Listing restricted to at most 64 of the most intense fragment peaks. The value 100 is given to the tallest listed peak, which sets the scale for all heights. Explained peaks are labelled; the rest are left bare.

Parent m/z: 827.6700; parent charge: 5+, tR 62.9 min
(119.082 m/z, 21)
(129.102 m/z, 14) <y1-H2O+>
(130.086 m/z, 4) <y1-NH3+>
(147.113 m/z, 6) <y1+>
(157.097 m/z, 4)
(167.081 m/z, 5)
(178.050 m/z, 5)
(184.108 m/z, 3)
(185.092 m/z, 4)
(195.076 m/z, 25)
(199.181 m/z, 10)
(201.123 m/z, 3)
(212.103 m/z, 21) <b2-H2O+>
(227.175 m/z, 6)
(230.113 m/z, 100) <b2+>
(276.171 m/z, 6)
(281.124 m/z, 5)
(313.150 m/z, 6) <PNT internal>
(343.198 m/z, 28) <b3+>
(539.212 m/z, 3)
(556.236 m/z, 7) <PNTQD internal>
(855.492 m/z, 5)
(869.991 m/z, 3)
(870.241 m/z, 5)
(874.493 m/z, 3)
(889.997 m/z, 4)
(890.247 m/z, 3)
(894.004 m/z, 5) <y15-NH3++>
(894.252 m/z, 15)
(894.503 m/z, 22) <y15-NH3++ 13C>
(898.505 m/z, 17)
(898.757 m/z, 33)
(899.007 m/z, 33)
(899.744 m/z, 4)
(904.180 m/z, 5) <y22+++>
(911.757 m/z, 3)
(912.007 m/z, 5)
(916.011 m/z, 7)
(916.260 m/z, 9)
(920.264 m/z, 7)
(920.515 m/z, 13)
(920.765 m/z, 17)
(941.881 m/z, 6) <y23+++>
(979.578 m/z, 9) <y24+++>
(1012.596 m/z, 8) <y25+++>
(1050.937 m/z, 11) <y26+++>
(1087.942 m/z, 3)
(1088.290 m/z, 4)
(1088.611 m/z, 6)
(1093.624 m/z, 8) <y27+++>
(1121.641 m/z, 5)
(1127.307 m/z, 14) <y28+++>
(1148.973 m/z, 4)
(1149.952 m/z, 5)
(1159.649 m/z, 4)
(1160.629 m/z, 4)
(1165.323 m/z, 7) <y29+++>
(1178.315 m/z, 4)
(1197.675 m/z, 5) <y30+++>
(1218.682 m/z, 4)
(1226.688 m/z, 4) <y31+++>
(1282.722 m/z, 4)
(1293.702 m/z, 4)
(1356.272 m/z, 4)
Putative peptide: TQILSPNTQDVLIFKLYQRAKHVYSEAARVLQFKK selected as M+1 (0.35); else TQILSPNTQDVLIFKLYQ[Deamidated]RAKHVYSEAARVLQFKK (0.25); else TQILSPNTQDVLIFKLYQRAKHVYSEAARVLQ[Deamidated]FKK (0.25)

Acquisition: The sample originates from Homo sapiens. Proteins were proteolysed with trypsin. Precursors were fragmented using HCD.